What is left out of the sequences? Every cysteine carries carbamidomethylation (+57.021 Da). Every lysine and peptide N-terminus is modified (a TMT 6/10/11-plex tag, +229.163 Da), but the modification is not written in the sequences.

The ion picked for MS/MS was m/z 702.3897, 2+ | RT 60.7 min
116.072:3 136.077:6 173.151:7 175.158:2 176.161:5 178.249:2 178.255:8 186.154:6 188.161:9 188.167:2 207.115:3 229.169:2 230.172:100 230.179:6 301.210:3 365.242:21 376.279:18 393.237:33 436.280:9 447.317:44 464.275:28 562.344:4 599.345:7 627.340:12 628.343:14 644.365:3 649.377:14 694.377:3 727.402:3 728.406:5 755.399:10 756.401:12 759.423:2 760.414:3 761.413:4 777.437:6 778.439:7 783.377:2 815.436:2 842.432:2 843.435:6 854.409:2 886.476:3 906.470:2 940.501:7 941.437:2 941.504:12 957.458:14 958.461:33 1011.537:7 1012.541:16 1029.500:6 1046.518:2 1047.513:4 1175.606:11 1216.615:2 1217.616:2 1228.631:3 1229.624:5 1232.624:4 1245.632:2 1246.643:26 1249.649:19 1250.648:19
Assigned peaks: y1+ 376.28; y2+ 447.32; y3+ 562.34; y4+ 649.38; y5+ 777.44; y6+ 940.50; y7+ 1011.54; b1+ 393.24; b2+ 464.28; b3+ 627.34; b4+ 755.40; b5+ 842.43; b6+ 957.46; y5-H2O+ 759.42; y5-NH3+ 760.41; a1+ 365.24; a2+ 436.28; a3+ 599.35; a4+ 727.40; immonium Y 136.08; whole tag 230.17
Best hit: YAYQSDAK, 0.99
Monoisotopic mass: 1402.7498 Da
Precursor mass error: +10.7 ppm
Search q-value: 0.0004
From protein: Uncharacterized protein (Dhaf_1087, B8FZS3)
Species: Desulfitobacterium hafniense
Observed mass: 1402.765 Da
Order not fixed by the main ion series: none

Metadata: Source organism: Desulfitobacterium hafniense DCB-2. Sample conditions: strain: DCB-2; material: cells; extract: OFF-Gel peptide fraction; fraction: 06. Proteins were digested with trypsin. The peptide ions were fragmented by HCD; the mass spectrometer was Orbitrap Fusion Lumos.